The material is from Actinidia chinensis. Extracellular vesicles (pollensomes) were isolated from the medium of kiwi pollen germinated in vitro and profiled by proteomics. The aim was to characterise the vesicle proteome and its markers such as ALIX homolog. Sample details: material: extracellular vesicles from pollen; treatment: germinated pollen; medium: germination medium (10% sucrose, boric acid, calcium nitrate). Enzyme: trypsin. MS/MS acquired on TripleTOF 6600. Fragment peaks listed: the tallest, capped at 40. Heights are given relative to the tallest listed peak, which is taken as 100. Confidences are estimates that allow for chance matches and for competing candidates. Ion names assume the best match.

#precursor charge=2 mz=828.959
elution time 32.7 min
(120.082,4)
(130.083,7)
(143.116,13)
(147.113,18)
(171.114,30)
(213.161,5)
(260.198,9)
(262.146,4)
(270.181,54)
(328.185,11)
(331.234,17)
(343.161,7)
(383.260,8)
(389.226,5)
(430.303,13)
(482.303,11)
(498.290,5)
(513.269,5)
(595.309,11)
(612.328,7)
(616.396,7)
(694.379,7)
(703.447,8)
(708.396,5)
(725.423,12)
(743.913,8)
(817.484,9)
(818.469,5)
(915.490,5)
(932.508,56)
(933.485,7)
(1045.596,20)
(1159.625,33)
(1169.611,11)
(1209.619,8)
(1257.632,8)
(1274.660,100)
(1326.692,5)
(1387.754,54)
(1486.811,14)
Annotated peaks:
147.113  y1 +K
260.198  y2 +I
331.234  y3 +A
430.303  y4 +V
616.396  y6 +SV
703.447  y7 +S
817.484  y8 +N
932.508  y9 +D
1045.596  y10 +L
1159.625  y11 +N
1274.660  y12 +D
1387.754  y13 +I
694.379  y13++
1486.811  y14 +V
743.913  y14++
171.114  b2 +AV
270.181  b3 +V
383.260  b4 +I
498.290  b5 +D
612.328  b6 +N
725.423  b7 +L
1326.692  b13
915.490  y9-NH3
1257.632  y12-NH3
595.309  b6-NH3
708.396  b7-NH3
1209.619  b12-H2O
143.116  a2
213.161  internal VI
328.185  internal VID
343.161  internal IDN
Possible identities:
#1 AVVIDNLDNSSVVAIK: 99%
Modifications: none | Explained intensity: 91% | Cleavages seen: 13 of 15 | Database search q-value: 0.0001